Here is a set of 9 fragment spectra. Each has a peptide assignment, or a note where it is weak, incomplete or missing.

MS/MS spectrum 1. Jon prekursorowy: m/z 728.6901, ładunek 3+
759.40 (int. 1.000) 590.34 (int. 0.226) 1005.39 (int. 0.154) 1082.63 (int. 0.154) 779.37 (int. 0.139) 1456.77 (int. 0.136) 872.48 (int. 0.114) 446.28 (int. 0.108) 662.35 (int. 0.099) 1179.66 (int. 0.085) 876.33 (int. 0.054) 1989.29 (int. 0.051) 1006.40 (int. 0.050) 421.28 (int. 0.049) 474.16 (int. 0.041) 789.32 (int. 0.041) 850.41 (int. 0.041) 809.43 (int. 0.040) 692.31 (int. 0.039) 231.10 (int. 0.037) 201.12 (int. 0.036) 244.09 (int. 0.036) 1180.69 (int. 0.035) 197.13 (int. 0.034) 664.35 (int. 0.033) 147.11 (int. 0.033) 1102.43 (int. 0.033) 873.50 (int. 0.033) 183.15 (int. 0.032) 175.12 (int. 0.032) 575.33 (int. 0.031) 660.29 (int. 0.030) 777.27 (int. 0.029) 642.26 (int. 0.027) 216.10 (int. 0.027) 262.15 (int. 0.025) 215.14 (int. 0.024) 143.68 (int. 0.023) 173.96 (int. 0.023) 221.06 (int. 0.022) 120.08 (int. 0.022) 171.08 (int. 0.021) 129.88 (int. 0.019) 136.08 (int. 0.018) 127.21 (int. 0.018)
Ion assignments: 759.40 y7, 590.34 y11++, 1005.39 b9, 1082.63 y10, 872.48 y8, 446.28 y4, 662.35 y6, 1179.66 y11, 876.33 b8, 421.28 internal PPLL, 474.16 internal PSC[Carbamidomethyl]E, 201.12 internal VT, 1102.43 b10, 175.12 y1, 777.27 b7
Top hit: TDPSC[Carbamidomethyl]ESVEPPLLPTDAVTR - 90%
Error: +3.1 ppm; Matched intensity: 66%; Cleavages seen: 9 of 19

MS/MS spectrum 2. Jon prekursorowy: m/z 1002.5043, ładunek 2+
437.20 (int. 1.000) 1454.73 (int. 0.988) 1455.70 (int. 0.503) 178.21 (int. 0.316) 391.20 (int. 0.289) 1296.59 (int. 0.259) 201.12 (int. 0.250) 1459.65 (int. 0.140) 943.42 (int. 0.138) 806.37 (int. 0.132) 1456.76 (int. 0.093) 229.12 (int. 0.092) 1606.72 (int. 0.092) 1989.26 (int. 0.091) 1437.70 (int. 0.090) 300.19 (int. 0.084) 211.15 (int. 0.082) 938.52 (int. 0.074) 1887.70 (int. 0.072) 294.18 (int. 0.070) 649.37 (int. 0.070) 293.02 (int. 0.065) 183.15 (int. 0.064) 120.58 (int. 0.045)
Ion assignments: 437.20 b4, 1454.73 y13, 201.12 internal SL, 943.42 y8, 806.37 y7, 229.12 internal LD, 1437.70 y13-NH3, 211.15 internal PL, 294.18 a3, 649.37 internal PITSLH, 183.15 internal PL-CO
Top hit: [Gln->pyro-Glu]-QPLDIPITSLHNSNQSEK - 60%

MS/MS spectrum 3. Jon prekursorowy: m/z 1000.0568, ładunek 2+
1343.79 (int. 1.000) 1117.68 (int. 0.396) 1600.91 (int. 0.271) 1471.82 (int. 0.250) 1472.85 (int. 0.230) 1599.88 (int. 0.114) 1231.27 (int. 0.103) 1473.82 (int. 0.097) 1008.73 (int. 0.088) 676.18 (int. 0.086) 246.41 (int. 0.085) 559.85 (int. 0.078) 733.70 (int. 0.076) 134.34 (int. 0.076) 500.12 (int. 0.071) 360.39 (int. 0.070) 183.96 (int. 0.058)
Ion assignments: 1343.79 y12, 1117.68 y10, 1471.82 y14, 1599.88 y16
Top hit: GAASLGAGAPEPQVLLLHAAR - 60%

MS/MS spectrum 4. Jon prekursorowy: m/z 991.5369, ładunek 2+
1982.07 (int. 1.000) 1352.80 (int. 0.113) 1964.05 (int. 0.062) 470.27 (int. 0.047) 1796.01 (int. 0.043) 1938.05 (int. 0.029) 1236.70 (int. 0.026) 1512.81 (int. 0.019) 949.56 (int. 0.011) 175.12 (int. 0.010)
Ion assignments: 1982.07 precursor, 1352.80 y12, 470.27 y4, 1796.01 y16, 1236.70 y11-NH3, 1512.81 b14, 949.56 y8-NH3, 175.12 y1
Top hit: GELTNDVSSLLQVRPPTR - 60%

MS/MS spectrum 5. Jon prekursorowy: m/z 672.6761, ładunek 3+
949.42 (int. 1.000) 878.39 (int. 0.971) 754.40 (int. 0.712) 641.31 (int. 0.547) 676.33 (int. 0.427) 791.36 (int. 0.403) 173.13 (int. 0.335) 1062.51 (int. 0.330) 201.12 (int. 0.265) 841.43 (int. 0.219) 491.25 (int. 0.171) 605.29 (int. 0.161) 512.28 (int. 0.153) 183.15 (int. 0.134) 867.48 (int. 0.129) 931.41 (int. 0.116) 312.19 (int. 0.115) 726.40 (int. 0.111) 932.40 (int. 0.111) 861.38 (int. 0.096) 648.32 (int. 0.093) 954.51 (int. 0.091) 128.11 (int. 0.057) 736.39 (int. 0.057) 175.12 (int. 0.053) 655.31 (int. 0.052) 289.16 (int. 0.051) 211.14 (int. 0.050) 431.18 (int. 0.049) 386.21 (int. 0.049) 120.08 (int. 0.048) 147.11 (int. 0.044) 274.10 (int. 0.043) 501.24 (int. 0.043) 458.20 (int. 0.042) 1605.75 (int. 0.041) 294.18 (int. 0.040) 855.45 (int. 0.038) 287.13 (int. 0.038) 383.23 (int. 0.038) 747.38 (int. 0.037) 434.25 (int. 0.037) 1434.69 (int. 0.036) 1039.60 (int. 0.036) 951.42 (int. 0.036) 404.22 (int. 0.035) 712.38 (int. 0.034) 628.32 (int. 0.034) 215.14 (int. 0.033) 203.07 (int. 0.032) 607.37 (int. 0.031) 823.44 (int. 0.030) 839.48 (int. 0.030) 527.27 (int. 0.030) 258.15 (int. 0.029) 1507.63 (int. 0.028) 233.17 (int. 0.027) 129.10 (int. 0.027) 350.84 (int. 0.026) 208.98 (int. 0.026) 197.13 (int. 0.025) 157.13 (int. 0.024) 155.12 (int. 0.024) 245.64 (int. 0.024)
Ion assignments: 949.42 y9, 878.39 y8, 641.31 internal PITAEE, 676.33 y6, 791.36 y7, 173.13 a2, 1062.51 y10, 201.12 b2, 841.43 b8, 491.25 y4, 605.29 y5, 512.28 internal PITAE, 183.15 internal PI-CO, 931.41 y9-H2O, 312.19 internal TPI, 932.40 y9-NH3, 861.38 y8-NH3, 954.51 b9, 211.14 internal PI, 431.18 y8-NH3++, 386.21 y3-H2O, 147.11 y1, 274.10 internal ASD, 1605.75 y15, 294.18 internal TPI-H2O, 383.23 internal PITA, 404.22 y3, 712.38 b7, 215.14 internal IT, 203.07 internal SD, 258.15 y2-H2O, 129.10 y1-H2O, 197.13 internal IT-H2O
Top hit: VTPITAEELLASDANSQEK - 99%
Error: +0.3 ppm; Matched intensity: 75%; Cleavages seen: 13 of 18

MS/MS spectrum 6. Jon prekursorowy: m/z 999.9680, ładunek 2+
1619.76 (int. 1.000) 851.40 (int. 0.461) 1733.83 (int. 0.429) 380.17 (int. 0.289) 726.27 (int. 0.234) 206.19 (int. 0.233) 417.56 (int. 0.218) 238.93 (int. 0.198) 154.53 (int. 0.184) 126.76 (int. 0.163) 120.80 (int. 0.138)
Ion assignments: 1619.76 y13, 851.40 y6, 1733.83 y14, 380.17 b3
Top hit: QHNPSNEEVIPWETYR - 60%

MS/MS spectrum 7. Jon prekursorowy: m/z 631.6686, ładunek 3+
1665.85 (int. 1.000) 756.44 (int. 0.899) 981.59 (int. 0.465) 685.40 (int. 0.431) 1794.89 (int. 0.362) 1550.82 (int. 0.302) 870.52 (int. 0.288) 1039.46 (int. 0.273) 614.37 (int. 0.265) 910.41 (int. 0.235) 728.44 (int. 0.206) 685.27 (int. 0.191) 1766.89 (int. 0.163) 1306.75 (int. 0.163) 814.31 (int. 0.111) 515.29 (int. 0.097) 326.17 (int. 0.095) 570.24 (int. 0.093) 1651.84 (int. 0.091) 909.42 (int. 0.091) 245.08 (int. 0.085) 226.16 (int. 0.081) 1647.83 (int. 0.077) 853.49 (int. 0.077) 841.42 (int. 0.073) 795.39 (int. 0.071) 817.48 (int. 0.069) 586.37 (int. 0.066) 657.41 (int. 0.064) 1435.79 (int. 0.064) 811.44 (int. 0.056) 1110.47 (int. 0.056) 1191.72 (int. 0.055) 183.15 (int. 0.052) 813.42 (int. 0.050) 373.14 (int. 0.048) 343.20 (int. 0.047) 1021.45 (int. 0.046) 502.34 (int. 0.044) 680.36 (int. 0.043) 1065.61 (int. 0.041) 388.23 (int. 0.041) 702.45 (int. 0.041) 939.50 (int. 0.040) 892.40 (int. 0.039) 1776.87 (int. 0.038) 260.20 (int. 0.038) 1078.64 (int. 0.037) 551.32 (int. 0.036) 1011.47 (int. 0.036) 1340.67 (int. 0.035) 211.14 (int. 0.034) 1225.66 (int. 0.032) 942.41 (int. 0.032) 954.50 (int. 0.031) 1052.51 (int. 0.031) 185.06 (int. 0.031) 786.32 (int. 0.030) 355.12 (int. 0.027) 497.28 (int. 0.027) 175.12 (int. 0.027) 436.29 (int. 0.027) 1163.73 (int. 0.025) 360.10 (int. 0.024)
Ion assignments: 1651.84 y14, 841.42 b7, 811.44 y7, 813.42 a7, 939.50 y8, 260.20 y2, 954.50 b8
Top hit: LQDDRNVLQSSMFVIK - 90%
Error: +0.7 ppm; Matched intensity: 5%; Cleavages seen: 5 of 15

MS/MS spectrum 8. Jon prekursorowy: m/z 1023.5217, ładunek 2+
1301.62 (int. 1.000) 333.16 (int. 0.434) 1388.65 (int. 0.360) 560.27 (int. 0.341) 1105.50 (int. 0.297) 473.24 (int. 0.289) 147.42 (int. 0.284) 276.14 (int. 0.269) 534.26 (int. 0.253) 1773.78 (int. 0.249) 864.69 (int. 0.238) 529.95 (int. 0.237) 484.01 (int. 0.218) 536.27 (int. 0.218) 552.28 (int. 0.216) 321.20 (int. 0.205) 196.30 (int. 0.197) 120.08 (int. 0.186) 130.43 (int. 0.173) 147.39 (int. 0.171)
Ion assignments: 1301.62 y12, 333.16 b3, 1388.65 y13, 560.27 y5, 1105.50 y10, 473.24 y4, 276.14 b2, 120.08 imm. F
Top hit: FQGLVLSPVGTQC[Carbamidomethyl]VSPNDK - 90%
Error: +1.8 ppm; Matched intensity: 54%; Cleavages seen: 7 of 18

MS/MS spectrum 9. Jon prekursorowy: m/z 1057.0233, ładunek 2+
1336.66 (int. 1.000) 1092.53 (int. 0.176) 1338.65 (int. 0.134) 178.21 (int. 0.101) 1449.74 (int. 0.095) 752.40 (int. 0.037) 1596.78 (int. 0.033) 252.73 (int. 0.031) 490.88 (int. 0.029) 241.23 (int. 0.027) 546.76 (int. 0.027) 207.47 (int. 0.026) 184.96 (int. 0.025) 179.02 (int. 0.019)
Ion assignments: 1336.66 y12, 1092.53 y10, 1449.74 y13, 752.40 y6, 1596.78 y14, 546.76 y10++
Top hit: VGSSWFLPFPGADESVVYR - 90%
Error: +0.2 ppm; Matched intensity: 78%; Cleavages seen: 5 of 18

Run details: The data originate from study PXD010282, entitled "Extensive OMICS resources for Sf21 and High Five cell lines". Organisms in this study: Spodoptera frugiperda and Trichoplusia ni. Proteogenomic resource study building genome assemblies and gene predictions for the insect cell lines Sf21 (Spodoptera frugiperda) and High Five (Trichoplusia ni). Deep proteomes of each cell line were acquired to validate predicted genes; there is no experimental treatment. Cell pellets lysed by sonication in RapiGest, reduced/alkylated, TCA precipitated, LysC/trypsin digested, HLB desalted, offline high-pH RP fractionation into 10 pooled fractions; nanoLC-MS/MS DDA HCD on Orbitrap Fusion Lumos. Digest: trypsin. Fragment m/z values are singly charged equivalents where a charge could be assigned, and as recorded otherwise.